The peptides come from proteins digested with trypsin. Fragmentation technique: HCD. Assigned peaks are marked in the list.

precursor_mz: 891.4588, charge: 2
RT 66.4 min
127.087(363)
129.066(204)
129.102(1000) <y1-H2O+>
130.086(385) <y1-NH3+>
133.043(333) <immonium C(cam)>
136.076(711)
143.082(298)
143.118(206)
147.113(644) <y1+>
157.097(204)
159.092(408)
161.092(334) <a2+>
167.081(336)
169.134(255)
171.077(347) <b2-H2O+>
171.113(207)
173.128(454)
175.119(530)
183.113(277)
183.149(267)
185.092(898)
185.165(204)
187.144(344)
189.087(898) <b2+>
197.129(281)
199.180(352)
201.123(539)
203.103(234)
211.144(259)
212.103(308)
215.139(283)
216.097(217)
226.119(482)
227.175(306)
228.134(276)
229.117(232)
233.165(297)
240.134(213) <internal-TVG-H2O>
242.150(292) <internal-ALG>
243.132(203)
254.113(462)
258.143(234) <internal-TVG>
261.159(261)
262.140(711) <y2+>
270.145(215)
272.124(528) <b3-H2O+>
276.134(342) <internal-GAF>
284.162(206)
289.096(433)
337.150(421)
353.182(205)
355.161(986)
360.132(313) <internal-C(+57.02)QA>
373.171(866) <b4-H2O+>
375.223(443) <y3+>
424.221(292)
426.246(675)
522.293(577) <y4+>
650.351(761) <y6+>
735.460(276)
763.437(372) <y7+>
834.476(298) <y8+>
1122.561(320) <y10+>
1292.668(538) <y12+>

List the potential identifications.
STTTVGLC(+57.02)QALGAFLDK
Assignment confidence: 0.99